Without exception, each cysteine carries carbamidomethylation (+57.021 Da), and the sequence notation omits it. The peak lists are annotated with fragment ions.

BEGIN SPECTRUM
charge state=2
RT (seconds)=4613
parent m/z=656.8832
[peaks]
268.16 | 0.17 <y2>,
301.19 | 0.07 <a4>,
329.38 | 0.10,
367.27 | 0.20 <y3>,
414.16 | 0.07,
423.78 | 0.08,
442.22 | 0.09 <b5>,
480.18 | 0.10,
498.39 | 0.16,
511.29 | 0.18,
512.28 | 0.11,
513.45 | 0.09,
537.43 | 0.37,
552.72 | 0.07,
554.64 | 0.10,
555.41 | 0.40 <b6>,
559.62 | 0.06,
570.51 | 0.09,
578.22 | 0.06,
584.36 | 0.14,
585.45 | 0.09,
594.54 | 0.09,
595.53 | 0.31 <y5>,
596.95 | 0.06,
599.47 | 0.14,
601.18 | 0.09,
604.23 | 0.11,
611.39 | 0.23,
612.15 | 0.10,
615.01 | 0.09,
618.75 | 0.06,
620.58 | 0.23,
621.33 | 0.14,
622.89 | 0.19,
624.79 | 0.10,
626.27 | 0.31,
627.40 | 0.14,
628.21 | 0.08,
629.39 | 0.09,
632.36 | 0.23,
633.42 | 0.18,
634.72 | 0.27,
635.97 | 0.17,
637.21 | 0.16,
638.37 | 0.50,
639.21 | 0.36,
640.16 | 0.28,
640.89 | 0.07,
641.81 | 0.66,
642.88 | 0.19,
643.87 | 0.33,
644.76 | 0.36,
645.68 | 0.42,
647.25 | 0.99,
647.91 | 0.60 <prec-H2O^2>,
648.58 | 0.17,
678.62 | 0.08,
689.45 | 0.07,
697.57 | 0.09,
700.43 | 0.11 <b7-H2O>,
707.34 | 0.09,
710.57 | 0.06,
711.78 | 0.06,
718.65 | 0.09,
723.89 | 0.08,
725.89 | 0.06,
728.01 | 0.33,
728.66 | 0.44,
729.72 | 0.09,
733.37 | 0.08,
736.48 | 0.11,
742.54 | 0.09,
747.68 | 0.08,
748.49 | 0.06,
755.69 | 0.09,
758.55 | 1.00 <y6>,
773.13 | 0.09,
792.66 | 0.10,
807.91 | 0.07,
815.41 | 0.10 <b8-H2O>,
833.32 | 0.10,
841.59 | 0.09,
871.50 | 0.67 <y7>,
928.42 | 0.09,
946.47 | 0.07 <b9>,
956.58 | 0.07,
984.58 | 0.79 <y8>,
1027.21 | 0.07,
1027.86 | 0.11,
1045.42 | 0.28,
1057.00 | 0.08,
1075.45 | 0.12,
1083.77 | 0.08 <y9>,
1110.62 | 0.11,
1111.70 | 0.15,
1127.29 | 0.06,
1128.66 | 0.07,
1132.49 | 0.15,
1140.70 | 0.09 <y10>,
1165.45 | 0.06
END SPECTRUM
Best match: ATGVLLYDLVSR[Label:13C(6)] (secure, 99%)
Modified residues: a heavy SILAC label on R12
Formula: C53[13C]6H99N15O18
Intensity explained: 26%
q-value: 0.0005
Organism: Mus musculus
Residues the ladder does not order: A1-T2, D8-L9, S11-R12

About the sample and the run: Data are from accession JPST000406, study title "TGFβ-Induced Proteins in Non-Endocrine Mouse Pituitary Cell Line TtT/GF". Derived from Mus musculus. Sample details: strain: TtT/GF; material: cultured cells; silac mix: vehicle (light) and TGFβ (heavy); fraction: fraction 12. Peptides were generated by digestion with trypsin. Measured on LTQ Orbitrap. Low-resolution MS/MS; allow 0.5 m/z on fragment masses.